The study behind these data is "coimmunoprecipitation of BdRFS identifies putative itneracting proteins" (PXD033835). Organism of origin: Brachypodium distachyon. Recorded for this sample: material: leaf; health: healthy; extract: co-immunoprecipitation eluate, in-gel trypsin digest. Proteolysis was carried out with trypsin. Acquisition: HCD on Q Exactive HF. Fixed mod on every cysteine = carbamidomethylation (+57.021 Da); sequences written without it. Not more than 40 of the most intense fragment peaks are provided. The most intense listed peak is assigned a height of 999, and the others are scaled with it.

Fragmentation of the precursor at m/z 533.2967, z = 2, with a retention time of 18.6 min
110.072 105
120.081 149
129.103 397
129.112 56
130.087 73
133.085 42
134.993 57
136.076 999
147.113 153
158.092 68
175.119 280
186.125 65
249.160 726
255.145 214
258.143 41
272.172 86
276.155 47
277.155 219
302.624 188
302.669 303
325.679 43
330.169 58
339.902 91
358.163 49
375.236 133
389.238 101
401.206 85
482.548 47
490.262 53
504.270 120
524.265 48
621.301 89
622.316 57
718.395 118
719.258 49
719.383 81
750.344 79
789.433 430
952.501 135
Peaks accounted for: {"y1-18": 129.103, "y1-17": 130.087, "Y immonium": 136.076, "y1": 147.113, "a2": 249.160, "y2-18": 258.143, "y2": 276.155, "b2": 277.155, "int TID": 330.169, "int DLE": 358.163, "y3": 389.238, "int ATID": 401.206, "y4": 504.270, "y6": 718.395, "y7": 789.433, "y8": 952.501}
Proposed sequence: LYATIDLEK (confidence 99%)
Modified residues: none
Error: +3.3 ppm
Intensity explained: 61%
Bond coverage: 7 of 8
Source protein: Phospholipase D (LOC100826235, I1HCG5)
Protein positions: 53-61
Neutral mass: 1064.579 Da
Order not shown by the fragments: T4-I5